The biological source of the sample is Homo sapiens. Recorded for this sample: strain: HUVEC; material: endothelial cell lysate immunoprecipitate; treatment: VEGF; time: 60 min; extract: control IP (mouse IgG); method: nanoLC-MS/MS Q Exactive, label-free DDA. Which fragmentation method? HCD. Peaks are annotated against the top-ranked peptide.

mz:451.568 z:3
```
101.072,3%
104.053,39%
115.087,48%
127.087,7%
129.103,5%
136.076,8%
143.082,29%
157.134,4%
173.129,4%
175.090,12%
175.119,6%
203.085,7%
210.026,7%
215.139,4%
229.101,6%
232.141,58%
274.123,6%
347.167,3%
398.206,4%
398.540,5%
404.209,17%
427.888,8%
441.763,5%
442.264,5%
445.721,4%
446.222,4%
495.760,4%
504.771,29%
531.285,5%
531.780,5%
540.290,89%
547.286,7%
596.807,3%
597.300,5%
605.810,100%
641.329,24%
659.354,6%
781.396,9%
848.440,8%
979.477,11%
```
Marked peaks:
| m/z | ion |
|---|---|
| 104.053 | M immonium |
| 115.087 | a2 |
| 143.082 | b2 |
| 175.090 | AM-28 internal |
| 175.119 | y1 |
| 203.085 | AM internal |
| 232.141 | y2 |
| 274.123 | b3 |
| 347.167 | y3 |
| 404.209 | y11^3 |
| 427.888 | y12^3 |
| 504.771 | y9^2 |
| 531.285 | y10-18^2 |
| 531.780 | y10-17^2 |
| 540.290 | y10^2 |
| 547.286 | y5 |
| 596.807 | y11-18^2 |
| 597.300 | y11-17^2 |
| 605.810 | y11^2 |
| 641.329 | y12^2 |
| 781.396 | y7 |
Peptide: AAMAARPHSIDGR, high, 99%
PTMs: none
Molecular formula: C55H93N21O17S
Residues whose order the peaks leave open: A5-R6, P7-H8, S9-I10